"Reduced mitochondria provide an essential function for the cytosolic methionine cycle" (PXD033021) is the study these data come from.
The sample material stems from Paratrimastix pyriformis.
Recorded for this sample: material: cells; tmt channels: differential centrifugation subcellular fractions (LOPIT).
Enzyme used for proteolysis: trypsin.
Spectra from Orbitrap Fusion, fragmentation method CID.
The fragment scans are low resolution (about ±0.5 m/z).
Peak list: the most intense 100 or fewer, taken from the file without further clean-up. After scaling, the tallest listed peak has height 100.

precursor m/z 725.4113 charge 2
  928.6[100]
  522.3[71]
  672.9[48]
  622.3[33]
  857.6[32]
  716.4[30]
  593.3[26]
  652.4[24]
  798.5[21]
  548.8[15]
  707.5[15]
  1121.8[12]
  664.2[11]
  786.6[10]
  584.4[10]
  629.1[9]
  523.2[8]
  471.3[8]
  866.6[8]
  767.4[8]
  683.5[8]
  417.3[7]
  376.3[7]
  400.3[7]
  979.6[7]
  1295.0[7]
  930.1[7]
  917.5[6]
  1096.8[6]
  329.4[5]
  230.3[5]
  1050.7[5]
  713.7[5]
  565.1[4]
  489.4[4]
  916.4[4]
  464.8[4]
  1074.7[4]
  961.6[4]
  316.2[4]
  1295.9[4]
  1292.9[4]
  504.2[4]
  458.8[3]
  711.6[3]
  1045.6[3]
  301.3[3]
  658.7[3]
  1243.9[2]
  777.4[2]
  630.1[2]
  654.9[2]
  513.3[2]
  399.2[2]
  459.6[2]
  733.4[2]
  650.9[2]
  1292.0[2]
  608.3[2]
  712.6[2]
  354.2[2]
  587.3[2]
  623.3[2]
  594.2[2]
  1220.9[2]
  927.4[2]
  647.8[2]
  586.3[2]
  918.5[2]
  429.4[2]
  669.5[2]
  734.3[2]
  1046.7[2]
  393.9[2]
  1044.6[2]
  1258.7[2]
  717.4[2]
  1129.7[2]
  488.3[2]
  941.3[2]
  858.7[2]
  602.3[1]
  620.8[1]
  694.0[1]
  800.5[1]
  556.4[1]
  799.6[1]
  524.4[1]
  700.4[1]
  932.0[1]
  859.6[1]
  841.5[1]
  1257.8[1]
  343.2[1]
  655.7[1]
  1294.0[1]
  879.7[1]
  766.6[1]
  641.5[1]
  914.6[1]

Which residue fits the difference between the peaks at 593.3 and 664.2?
The spacing of 70.9 matches alanine (A), whose residue mass is 71.0.

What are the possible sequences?
[TMT6plex]-ITGTALAAPAFTS
Assignment confidence: 98%
Lower-ranked matches: none

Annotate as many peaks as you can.
b8 = 928.6; y5 = 522.3; b7 = 857.6; parent-H2O^2+ = 716.4; y6 = 593.3; y7 = 664.2; b6 = 786.6; b4-H2O = 584.4; y5 isotope = 523.2; b10 = 1096.8; y5-H2O = 504.2; b11 = 1243.9; y8 = 777.4; y3 = 354.2; y6 isotope = 594.2; b7 isotope = 858.7

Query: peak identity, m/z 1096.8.
mz=1096.8; ion=b10; description=the first 10 residues (ITGTALAAPA), charge 1+

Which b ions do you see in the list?
b6, b7, b8, b10 and b11.